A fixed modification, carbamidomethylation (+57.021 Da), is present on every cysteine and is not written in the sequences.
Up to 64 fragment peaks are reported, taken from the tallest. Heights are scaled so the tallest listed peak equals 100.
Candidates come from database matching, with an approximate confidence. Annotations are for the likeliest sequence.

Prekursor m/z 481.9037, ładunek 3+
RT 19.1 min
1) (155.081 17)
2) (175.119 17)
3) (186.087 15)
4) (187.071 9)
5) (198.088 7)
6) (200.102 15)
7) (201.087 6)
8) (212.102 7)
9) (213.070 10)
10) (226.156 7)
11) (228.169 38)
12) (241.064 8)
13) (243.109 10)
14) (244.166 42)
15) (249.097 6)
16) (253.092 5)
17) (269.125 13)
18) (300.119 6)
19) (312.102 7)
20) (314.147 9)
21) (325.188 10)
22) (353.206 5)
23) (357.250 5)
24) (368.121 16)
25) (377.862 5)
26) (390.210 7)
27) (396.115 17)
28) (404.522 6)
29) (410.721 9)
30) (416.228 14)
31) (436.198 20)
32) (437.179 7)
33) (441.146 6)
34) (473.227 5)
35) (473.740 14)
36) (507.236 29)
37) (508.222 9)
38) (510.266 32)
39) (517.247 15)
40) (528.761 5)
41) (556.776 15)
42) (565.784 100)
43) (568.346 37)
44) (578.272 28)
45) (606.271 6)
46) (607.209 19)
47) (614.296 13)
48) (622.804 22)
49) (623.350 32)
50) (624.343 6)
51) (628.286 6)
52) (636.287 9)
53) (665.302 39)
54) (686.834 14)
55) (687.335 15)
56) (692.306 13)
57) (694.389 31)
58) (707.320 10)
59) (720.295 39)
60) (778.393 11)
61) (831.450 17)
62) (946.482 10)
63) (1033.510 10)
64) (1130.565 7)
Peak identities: 175.119 -> y1 +R, 510.266 -> y4 +TAY, 623.350 -> y5 +I, 694.389 -> y6 +A, 831.450 -> y7 +H, 416.228 -> y7²⁺, 946.482 -> y8 +D, 473.740 -> y8²⁺, 1033.510 -> y9 +S, 1130.565 -> y10 +P, 565.784 -> y10²⁺, 622.804 -> y11²⁺ +N, 686.834 -> y13²⁺ +GA, 200.102 -> b3 +AGA, 314.147 -> b4 +N, 556.776 -> y10-H2O²⁺, 614.296 -> y11-NH3²⁺, 243.109 -> int(GAN), 300.119 -> int(PSD), 437.179 -> int(PSDH), 687.335 -> y13²⁺ isotope
Proposed sequence: AGANPSDHAITAYR
ID confidence: 99%
Mods: none
Chemical formula: C61H94N20O21
Theoretical neutral mass: 1442.6902 Da
Precursor mass error: -0.7 ppm
Backbone bonds with an ion: 10 of 13
Taxon: Equus caballus
Further peaks fit a co-eluting peptide: ADLSGMSGAR (2+, m/z 482.73): 187.071 -> b2, 390.210 -> y4, 578.272 -> y6, 665.302 -> y7, 778.393 -> y8

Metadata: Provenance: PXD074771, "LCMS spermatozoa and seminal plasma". Taxonomy: Equus caballus. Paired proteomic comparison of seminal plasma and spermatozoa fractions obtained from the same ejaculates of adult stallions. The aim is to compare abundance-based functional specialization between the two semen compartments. The sample was digested using trypsin. Tandem mass spectra were obtained on Q Exactive HF by means of HCD fragmentation.